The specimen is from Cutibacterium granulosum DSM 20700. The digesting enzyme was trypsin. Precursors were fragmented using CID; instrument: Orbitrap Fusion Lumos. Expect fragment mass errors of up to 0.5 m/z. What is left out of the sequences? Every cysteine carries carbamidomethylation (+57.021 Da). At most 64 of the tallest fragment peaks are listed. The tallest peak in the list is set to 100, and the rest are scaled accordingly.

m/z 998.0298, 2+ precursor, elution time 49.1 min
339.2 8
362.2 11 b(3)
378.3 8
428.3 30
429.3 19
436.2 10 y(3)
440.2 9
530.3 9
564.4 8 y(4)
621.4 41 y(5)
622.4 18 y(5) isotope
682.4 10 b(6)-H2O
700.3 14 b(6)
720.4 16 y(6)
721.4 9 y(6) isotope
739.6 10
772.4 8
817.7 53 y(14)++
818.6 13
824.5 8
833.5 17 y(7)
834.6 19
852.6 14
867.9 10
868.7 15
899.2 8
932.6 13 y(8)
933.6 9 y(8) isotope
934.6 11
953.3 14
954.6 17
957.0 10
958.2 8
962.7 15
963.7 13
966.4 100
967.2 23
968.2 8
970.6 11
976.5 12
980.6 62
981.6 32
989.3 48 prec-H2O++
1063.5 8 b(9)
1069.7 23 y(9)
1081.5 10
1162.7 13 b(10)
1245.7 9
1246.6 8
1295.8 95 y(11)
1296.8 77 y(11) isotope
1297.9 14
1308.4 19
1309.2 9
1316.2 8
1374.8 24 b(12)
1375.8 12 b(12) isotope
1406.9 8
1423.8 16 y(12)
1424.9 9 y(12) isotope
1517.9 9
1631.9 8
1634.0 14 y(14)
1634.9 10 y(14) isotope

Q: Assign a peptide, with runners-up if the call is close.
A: M(+15.99)ITPLQPEHVLVGQNFR (prob. 0.99)

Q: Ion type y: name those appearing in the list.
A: y3, y4, y5, y6, y7, y8, y9, y11, y12 and y14.

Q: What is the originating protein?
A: Riboflavin biosynthesis protein (L860_14105, A0A9X5LSW9), residues 129 to 145 (other genes whose proteins hold it: 2).